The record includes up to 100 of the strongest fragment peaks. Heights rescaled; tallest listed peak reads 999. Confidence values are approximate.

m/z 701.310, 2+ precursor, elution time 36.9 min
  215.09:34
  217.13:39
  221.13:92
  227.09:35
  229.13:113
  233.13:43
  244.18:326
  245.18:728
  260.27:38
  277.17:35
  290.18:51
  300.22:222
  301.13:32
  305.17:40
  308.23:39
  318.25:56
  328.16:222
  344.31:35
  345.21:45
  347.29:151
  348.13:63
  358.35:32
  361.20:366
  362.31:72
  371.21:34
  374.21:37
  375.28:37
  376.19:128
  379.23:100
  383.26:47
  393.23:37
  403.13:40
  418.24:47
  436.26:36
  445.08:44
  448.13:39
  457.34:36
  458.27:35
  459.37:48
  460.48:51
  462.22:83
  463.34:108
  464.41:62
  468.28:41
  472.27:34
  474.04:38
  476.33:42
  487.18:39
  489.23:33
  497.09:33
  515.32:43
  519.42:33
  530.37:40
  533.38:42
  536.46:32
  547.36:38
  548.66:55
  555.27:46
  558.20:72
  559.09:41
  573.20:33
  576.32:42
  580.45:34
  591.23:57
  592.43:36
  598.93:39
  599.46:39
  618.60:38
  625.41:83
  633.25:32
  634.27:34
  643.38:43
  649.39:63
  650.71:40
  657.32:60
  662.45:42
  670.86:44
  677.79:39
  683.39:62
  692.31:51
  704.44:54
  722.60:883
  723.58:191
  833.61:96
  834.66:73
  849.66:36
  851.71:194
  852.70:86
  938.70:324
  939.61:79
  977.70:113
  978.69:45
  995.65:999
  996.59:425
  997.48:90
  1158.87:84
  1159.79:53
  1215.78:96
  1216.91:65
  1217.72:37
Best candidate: AN(+0.98)GYGSEPYDSIK (confidence 95%)
Chemical formula: C61H88N14O24; Calculated mass: 1400.6096 Da; Bond coverage: 10 of 12; Neutral mass: 1400.605 Da
Ion assignments: 995.65 y9 | 722.60 y6 | 996.59 y9 isotope | 244.18 b3 | 938.70 y8 | 851.71 y7 | 723.58 y6 isotope | 347.29 y3 | 977.70 y9-H2O | 379.23 a4 | 1215.78 y11 | 833.61 y7-H2O | 852.70 y7 isotope | 1158.87 y10 | 462.22 y4 | 625.41 y5 | 939.61 y8 isotope | 1216.91 y11 isotope | 1159.79 y10 isotope | 662.45 b7-H2O | 533.38 b6-H2O | 260.27 y2

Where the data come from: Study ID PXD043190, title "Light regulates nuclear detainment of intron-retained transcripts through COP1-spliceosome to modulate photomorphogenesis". Sample species: Arabidopsis thaliana. Sample details: genotype: DCS4 overexpression (Flag tag); treatment: immunoprecipitation bait DCS4 (Flag tag). Proteolysis was carried out with trypsin. Tandem mass spectra were obtained on Orbitrap Fusion by means of HCD fragmentation. Fragments were measured at unit resolution, so match them within 0.5 m/z.